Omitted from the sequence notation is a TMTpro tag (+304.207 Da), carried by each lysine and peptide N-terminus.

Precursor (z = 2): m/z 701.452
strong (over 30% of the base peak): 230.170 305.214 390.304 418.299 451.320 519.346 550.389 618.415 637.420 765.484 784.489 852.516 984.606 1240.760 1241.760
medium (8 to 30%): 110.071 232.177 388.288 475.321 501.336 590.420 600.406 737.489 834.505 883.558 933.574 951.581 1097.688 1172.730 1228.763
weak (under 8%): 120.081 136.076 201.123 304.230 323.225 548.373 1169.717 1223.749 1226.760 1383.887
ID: LTVFSVK
Est. probability: 0.99
PTMs: only the fixed ones
Chemical formula: C54[13C]14H114N10[15N]4O16
Calculated monoisotopic mass: 1400.8888 Da
Bonds covered: 6 of 6
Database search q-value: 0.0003
Precursor neutral mass: 1400.889 Da
Residues whose order the peaks leave open: none
Identified fragments: 120.081: imm(F), 201.123: int TV, 305.214: intact tag, 390.304: a1, 418.299: b1, 451.320: y1, 501.336: b2-H2O, 519.346: b2, 550.389: y2, 590.420: a3, 600.406: b3-H2O, 618.415: b3, 637.420: y3, 737.489: a4, 765.484: b4, 784.489: y4, 834.505: b5-H2O, 852.516: b5, 883.558: y5, 933.574: b6-H2O, 951.581: b6, 984.606: y6

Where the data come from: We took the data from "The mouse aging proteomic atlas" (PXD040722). Taxon: Mus musculus. The sample: strain: C57BL/6J; genotype: wild type; mixed in run: ages 6, 15, 24 and 30 months. The digestion used trypsin. Note that the instrument was Orbitrap Fusion Lumos.